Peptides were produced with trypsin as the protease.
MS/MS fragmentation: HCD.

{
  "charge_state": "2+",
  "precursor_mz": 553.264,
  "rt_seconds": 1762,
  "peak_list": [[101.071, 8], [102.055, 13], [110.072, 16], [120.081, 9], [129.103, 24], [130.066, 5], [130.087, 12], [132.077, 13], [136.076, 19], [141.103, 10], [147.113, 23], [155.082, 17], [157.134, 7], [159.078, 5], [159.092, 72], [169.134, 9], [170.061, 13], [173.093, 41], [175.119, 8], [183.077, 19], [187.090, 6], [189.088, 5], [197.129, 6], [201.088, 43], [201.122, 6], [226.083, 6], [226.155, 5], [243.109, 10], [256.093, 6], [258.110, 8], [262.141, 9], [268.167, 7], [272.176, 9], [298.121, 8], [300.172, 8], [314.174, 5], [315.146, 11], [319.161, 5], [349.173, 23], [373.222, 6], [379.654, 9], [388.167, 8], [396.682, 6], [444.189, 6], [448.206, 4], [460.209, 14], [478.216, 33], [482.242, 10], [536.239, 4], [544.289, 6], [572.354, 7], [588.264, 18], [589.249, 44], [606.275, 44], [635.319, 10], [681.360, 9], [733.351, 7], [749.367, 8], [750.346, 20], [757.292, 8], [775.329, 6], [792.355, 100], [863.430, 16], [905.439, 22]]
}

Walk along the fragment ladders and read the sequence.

The precursor's neutral mass is 1104.513 Da, given m/z 553.264 and charge 2+.

y ions in order from the C-terminus, measured from water plus a proton (19.018):
y1 147.113: +128.095 = K
y2 262.141: +115.028 = D
y3 349.173: +87.032 = S
y4 478.216: +129.043 = E
y5 606.275: +128.059 = Q
y6 792.355: +186.080 = W
y7 905.439: +113.084 = L/I
Difference between MH+ and the last y ion: 200.08 = a mass that would fit A + E, or C + P

b ladder, starting at 1.007 for a proton, read from the N-terminus:
b2 201.088: +200.081 = a mass that would fit A + E, or C + P
b3 314.174: +113.086 = L/I

Together the steps give {200.081}LWQESDK, with each open stretch written as its mass. L stands for leucine or isoleucine, which have the same mass.

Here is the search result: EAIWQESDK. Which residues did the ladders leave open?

- EA: calculated 200.080, observed 200.081
Whole peptide: calculated 1104.509 Da, measured 1104.513.

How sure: 0.99
What each peak is: 101.071 (Imm-Q) | 102.055 (a1) | 129.103 (y1-H2O) | 130.087 (y1-NH3) | 147.113 (y1) | 159.092 (Imm-W) | 173.093 (a2) | 183.077 (b2-H2O) | 201.088 (b2) | 258.110 (int QE) | 262.141 (y2) | 272.176 (int IW-CO) | 300.172 (int IW) | 314.174 (b3) | 315.146 (int WQ) | 349.173 (y3) | 388.167 (y6-NH3++) | 396.682 (y6++) | 444.189 (int WQE) | 460.209 (y4-H2O) | 478.216 (y4) | 482.242 (b4-H2O) | 588.264 (y5-H2O) | 589.249 (y5-NH3) | 606.275 (y5) | 775.329 (y6-NH3) | 792.355 (y6) | 905.439 (y7)